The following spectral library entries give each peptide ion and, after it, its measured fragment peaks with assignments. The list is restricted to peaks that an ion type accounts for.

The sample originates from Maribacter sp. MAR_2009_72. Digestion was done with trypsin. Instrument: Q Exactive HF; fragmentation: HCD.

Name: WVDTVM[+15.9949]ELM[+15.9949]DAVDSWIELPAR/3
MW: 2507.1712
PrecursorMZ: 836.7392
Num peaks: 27
175.119 33 y1
183.150 9 int. LP-CO
201.123 14 int. TV
211.145 10 int. LP
215.140 8 int. EL-CO
243.135 8 int. EL
246.156 8 y2
258.161 32 a2
263.070 14 int. M[+15.9949]D
286.157 17 b2
326.182 23 y3-NH3
334.107 10 int. M[+15.9949]DA
343.209 100 y3
401.180 11 b3
447.193 10 int. LM[+15.9949]DA
456.293 71 y4
484.222 11 b4-H2O
502.223 15 b4
583.282 15 b5-H2O
585.337 46 y5
601.297 18 b5
698.421 45 y6
884.498 16 y7
971.522 16 y8
1068.543 9 y9-H2O
1086.561 37 y9
1185.633 15 y10
Chance of being right: 90%

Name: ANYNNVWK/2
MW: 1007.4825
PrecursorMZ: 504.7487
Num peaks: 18
72.081 32 imm V
84.081 63 imm K-NH3
87.056 19 imm N
129.102 100 y1-H2O
130.086 56 y1-NH3
136.076 42 imm Y
147.112 99 y1
158.091 18 a2
159.092 19 imm W
169.060 51 b2-NH3
186.086 66 b2
328.162 15 int. NNV
333.191 86 y2
392.156 18 int. NYN
491.224 13 int. YNNV
546.305 28 y4
660.341 32 y5
823.400 65 y6
Chance of being right: 99%

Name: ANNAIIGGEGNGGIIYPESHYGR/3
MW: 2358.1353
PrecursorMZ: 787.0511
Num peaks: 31
169.061 4 b2-NH3
175.119 5 y1
186.087 21 b2
229.093 7 int. NN
232.140 6 y2
283.103 10 b3-NH3
299.170 10 int. NAI
300.129 26 b3
343.169 10 a4
354.139 10 b4-NH3
371.166 42 b4
395.205 8 y3
423.198 10 y7^2
456.254 4 a5
467.220 11 b5-NH3
484.248 13 b5
504.732 4 y8^2
532.258 5 y4
619.293 13 y5
748.343 4 y6
760.364 6 y14^2
845.388 100 y7
873.401 6 y17-NH3^2
881.908 16 y17^2
938.453 19 y18^2
1008.450 59 y8
1121.535 43 y9
1234.632 8 y10
1291.643 10 y11
1348.656 13 y12
1519.728 5 y14
Chance of being right: 99%

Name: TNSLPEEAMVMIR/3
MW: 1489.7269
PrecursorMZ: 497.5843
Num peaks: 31
104.053 43 imm M
173.129 39 int. SL-CO
175.119 32 y1
183.149 6 int. LP-CO
199.108 11 int. PE-CO
201.123 16 int. SL
203.121 13 int. MV-CO
211.144 6 int. LP
216.098 19 b2
227.103 22 int. PE
231.118 12 int. MV
271.176 11 y2-NH3
285.119 20 b3-H2O
288.204 17 y2
303.130 17 b3
356.145 31 int. PEE
388.220 5 a4
398.204 15 b4-H2O
402.218 8 y3-NH3
416.214 12 b4
419.244 84 y3
427.181 13 int. PEEA
518.312 100 y4
538.263 6 y9^2
642.309 6 b6
649.353 60 y5
720.389 36 y6
753.341 6 b7-H2O
771.349 6 b7
849.433 16 y7
978.474 8 y8
Chance of being right: 99%